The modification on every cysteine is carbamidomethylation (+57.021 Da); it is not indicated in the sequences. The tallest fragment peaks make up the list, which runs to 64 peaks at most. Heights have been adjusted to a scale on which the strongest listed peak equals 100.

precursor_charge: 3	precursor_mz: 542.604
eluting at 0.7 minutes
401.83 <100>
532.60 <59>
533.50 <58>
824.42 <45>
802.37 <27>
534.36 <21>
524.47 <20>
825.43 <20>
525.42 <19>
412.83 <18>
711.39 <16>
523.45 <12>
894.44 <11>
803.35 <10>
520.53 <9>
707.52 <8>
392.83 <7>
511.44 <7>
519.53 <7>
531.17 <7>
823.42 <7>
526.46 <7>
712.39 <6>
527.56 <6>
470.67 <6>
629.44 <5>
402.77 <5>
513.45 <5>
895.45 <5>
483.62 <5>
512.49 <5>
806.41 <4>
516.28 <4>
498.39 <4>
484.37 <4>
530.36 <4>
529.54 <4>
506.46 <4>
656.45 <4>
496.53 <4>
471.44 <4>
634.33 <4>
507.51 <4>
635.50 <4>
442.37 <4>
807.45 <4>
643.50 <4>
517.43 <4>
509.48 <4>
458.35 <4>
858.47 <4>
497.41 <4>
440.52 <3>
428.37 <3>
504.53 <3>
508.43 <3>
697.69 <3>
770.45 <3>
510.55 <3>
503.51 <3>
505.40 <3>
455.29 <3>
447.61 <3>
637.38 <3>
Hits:
  IVQSPDAIPADSEAGR, 99%
PTMs: none
Elemental formula: C68H112N20O26
Matched intensity: 39%
Cleavages seen: 5 of 15
Neutral mass: 1624.790 Da
Peak assignments: 401.83: y_8(2+), 412.83: b_8(2+), 428.37: b_4, 634.33: y_6, 707.52: y_14(2+), 711.39: b_7, 712.39: b_7 iso1, 802.37: y_8, 803.35: y_8 iso1, 824.42: b_8, 825.43: b_8 iso1

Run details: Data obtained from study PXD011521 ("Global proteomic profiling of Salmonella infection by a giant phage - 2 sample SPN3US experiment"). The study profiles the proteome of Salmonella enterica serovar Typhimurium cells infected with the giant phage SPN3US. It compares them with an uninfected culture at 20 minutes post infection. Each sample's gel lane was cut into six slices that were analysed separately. Digestion of the proteins employed trypsin. The data come from LTQ Orbitrap Velos. Expect fragment mass errors of up to 0.5 m/z.